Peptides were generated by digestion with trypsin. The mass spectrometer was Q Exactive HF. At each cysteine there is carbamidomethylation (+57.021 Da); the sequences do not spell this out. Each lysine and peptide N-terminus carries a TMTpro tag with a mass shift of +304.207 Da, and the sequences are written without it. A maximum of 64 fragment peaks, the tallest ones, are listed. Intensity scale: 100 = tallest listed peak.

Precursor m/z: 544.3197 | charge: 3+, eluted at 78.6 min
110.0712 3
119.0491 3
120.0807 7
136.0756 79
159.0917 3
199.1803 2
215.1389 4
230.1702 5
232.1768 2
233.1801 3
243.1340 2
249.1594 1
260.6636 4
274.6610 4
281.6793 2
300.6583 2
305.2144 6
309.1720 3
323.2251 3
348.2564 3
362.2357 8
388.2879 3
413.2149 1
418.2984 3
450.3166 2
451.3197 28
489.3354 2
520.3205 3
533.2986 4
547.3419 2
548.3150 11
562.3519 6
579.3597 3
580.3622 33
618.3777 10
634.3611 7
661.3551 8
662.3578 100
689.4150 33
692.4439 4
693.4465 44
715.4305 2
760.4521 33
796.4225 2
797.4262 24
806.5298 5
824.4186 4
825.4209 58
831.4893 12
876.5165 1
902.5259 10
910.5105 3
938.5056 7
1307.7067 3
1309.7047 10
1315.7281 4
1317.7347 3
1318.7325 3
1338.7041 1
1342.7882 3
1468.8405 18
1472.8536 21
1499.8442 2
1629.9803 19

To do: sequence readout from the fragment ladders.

The neutral mass of the precursor (m/z 544.3197, 3+) is 1629.937 Da.

Take water plus a proton (19.018) as the start and read the y series from the C-terminus:
y1 451.3197: +432.3019 = K(+304.21)
y2 580.3622: +129.0425 = E
y3 693.4465: +113.0843 = L/I
y4 806.5298: +113.0833 = L/I
Spacing between the final y ion and MH+: 824.41 = an unresolved gap

The b series is read from the N-terminus and starts from a proton (1.007):
b1 362.2357: +361.2284 = G with the terminal +304.21
b2 548.3150: +186.0793 = W
b3 662.3578: +114.0428 = N
b4 825.4209: +163.0631 = Y
b5 938.5056: +113.0847 = L/I
From the final b ion to the full peptide (MH+, water subtracted): 674.43 = an unresolved gap

The match is GWNYILEK (calculated mass 1629.938 Da). The mass differences alone cannot distinguish L from I.

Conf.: very strong, 99%
Assigned peaks: 136.0756 immonium Y | 159.0917 immonium W | 215.1389 LE-28 internal | 243.1340 LE internal | 281.6793 y2-18^2 | 305.2144 tag ion | 362.2357 b1 | 451.3197 y1 | 520.3205 a2 | 548.3150 b2 | 562.3519 y2-18 | 580.3622 y2 | 634.3611 a3 | 662.3578 b3 | 693.4465 y3 | 797.4262 a4 | 806.5298 y4 | 825.4209 b4 | 910.5105 a5 | 938.5056 b5